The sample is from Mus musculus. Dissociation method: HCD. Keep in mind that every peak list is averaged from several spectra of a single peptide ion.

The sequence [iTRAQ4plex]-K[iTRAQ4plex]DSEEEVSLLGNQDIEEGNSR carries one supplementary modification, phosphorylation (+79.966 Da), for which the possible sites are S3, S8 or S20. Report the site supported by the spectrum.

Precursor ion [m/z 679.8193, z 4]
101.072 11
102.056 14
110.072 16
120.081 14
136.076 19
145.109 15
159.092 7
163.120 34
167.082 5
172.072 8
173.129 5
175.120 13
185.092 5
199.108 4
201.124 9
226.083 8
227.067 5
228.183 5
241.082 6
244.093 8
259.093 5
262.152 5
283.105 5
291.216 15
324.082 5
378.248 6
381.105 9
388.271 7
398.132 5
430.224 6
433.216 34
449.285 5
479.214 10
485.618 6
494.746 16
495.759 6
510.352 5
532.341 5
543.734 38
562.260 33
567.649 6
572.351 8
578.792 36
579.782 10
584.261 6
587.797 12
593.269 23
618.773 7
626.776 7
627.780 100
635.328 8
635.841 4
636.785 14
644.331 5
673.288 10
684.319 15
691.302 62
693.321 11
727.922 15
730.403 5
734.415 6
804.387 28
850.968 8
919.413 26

With the modification at S3, the peptide reads [iTRAQ4plex]-K[iTRAQ4plex]DS[Phospho]EEEVSLLGNQDIEEGNSR. The signal assigned to b5++ at 479.214, b6++ at 543.734 and b7++ at 593.269 is compatible with S3 and not with S8. It is S3, and not S20, that fits y4+ at 433.216, b6++ at 543.734 and y6+ at 691.302.

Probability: 0.99
Explained peaks:
y1+: 175.120
y2+: 262.152
y4+: 433.216
y5+: 562.260
y6+: 691.302
y7+: 804.387
y8+: 919.413
b5++: 479.214
b6++: 543.734
b7++: 593.269
b8++: 636.785
b9++: 693.321
y6-H2O+: 673.288
b4-H3PO4+: 730.403
b5-H3PO4++: 430.224
b6-H3PO4++: 494.746
b7-H2O++: 584.261
b8-H3PO4++: 587.797
b8-H2O++: 627.780
b9-H2O++: 684.319
internal GN: 172.072
internal SL-CO: 173.129
internal SL: 201.124
internal EE-H2O: 241.082
internal QD: 244.093
internal EE: 259.093
imm. Q: 101.072
imm. E: 102.056
intact tag: 145.109